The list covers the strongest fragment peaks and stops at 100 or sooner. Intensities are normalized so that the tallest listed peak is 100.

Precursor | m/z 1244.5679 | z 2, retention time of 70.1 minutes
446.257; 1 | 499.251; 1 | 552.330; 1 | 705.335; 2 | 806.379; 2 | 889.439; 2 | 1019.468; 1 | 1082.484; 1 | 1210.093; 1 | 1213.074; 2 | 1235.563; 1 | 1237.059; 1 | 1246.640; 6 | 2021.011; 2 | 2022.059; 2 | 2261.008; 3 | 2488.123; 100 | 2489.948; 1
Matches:
#1 VGAVGDSGFVSSEDVFETGPAM(+15.99)ASR (good)
Modifications: oxidation on M22; Calculated monoisotopic mass: 2487.1224 Da; Precursor mass error: -0.5 ppm; Explained intensity: 85%; Source protein: Neuronal cell adhesion molecule (NRCAM, Q92823); Precursor neutral mass: 2487.121 Da; Order not fixed by the main ion series: V1-A3, V4-D6, S7-V10, S11-V15, F16-E17, G19-R25
Fragment matches:
y7	705.335
y8	806.379
y10	1082.484
y22	2261.008
b6	499.251
b10	889.439
precursor-H2O++	1235.563
precursor	2488.123

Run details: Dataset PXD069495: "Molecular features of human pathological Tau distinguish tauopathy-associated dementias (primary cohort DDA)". Sample: Homo sapiens. Sample conditions: material: cerebral cortex; clinical group: chronic traumatic encephalopathy; extract: sarkosyl-insoluble fraction. The peptides come from proteins digested with trypsin. Instrument for these spectra: timsTOF Pro.